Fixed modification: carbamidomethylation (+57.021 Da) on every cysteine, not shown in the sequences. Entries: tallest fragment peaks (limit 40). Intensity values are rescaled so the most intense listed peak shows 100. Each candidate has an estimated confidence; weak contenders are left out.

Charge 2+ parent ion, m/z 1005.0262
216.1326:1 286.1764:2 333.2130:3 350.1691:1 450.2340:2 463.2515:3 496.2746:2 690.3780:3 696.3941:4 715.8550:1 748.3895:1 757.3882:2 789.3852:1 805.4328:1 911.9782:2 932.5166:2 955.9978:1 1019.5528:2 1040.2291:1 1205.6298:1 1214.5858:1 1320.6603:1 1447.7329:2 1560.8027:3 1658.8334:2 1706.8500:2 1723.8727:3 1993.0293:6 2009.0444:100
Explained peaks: 333.2130 is y3, 496.2746 is y4, 696.3941 is y6, 932.5166 is y8, 1019.5528 is y9, 1205.6298 is y10, 1447.7329 is y12, 1560.8027 is y13, 1723.8727 is y14, 911.9782 is y15(2+), 286.1764 is b3, 690.3780 is b6, 1214.5858 is b10, 757.3882 is b13(2+), 216.1326 is y2-18, 715.8550 is y12-17(2+), 1706.8500 is y14-17, 748.3895 is b13-18(2+), 1658.8334 is b14-18, 2009.0444 is prec, 350.1691 is int(SVY), 463.2515 is int(SVYL)
Peptide: VSVYLQNWSHVLSYVSK
Estimated probability: 99%
Also possible: none close
Elemental formula: C94H141N23O26; Mass error: -2.0 ppm; Bond coverage: 12 of 16; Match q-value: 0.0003; Taxon: Mus musculus; Observed mass: 2008.038 Da

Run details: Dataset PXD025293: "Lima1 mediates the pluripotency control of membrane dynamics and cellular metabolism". Biological source: Mus musculus. Sample conditions: treatment: proximity-dependent biotinylation of Lima1 interactors; extract: anti-biotin antibody enrichment of biotinylated peptides. Enzyme: trypsin. Tandem mass spectra were obtained on timsTOF Pro. The software merged each recognised isotope cluster into one peak at charge 1.